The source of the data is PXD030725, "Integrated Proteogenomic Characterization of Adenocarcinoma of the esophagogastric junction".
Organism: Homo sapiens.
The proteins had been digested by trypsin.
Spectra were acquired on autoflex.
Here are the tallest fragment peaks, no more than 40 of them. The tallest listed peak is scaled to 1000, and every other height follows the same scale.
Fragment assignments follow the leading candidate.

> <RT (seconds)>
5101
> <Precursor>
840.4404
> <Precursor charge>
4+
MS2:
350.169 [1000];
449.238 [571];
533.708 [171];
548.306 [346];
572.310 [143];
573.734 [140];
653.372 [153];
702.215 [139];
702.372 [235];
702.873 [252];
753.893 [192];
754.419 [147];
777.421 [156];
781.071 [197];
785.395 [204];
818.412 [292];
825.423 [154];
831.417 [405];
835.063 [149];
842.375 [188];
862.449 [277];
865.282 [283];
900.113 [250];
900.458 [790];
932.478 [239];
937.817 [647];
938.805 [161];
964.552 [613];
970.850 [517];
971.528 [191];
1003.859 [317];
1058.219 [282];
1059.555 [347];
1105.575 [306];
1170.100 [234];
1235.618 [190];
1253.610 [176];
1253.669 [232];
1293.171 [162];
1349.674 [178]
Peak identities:
350.169,b3
937.817,y24(3+)
964.552,y8
449.238,b4
970.850,y25(3+)
831.417,b22(3+)
548.306,b5
1003.859,y26(3+)
1105.575,y19(2+)
1058.219,y27(3+)
702.873,y12(2+)+i
900.113,y23(3+)
702.372,y12(2+)
1170.100,y20(2+)
1235.618,y21(2+)
1349.674,y23(2+)
653.372,y5
754.419,y6
Proposed sequence: SVYVVLDLMESDLHQIIHSSQPLTLEHVR
Chance of being right: 90%
Chemical formula: C149H240N40O46S
Error: -2.0 ppm
Explained intensity: 57%
Taxon: Homo sapiens
Precursor neutral mass: 3357.732 Da
Order not shown by the fragments: S1-V2, D7-L8, S11-I17, H18-Q21, L25-R29